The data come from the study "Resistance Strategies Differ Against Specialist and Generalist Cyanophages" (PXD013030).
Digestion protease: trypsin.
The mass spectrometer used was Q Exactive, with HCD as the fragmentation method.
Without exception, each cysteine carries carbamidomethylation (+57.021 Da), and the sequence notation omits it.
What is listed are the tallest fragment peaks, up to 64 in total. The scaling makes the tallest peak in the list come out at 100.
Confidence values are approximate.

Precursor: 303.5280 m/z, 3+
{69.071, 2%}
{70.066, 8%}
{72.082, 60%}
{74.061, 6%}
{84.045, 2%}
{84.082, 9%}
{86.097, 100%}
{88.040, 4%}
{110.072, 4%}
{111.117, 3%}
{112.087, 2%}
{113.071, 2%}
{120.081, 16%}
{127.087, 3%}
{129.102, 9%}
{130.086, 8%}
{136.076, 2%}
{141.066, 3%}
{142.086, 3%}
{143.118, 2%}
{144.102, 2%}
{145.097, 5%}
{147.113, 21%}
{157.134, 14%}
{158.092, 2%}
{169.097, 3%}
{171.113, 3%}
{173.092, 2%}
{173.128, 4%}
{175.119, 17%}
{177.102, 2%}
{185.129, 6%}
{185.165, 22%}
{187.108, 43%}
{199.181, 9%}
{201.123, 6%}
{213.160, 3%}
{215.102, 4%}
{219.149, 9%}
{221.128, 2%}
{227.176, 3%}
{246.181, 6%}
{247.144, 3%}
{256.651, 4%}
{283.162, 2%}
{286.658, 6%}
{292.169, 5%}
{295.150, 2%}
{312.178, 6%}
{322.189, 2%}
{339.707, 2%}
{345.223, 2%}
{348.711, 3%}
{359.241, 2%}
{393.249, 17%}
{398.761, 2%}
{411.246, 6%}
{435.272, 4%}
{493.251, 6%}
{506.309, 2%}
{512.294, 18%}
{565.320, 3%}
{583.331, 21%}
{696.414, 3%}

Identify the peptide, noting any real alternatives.
VILATVHR, fairly confident; or VLLATVHR, doubtful
Leucine and isoleucine cannot be told apart here.

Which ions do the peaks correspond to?
| m/z | ion |
|---|---|
| 175.12 | y1 |
| 312.18 | y2 |
| 411.25 | y3 |
| 512.29 | y4 |
| 256.65 | y4²⁺ |
| 583.33 | y5 |
| 292.17 | y5²⁺ |
| 696.41 | y6 |
| 348.71 | y6²⁺ |
| 213.16 | b2 |
| 158.09 | y1-NH3 |
| 295.15 | y2-NH3 |
| 565.32 | y5-H2O |
| 283.16 | y5-H2O²⁺ |
| 339.71 | y6-H2O²⁺ |
| 185.17 | a2 |
| 145.10 | internal AT-CO |
| 157.13 | internal LA-CO |
| 173.09 | internal AT |
| 173.13 | internal TV-CO |
| 185.13 | internal LA |
| 199.18 | internal IL-CO |
| 201.12 | internal TV |
| 227.18 | internal IL |
| 72.08 | immonium V |
| 74.06 | immonium T |
| 86.10 | immonium L/I |
| 110.07 | immonium H |
| 112.09 | immonium R-NH3 |

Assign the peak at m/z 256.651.
m/z 256.651 represents y4²⁺, namely the last 4 residues (TVHR), charge 2+.

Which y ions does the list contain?
y1, y2, y3, y4, y5 and y6.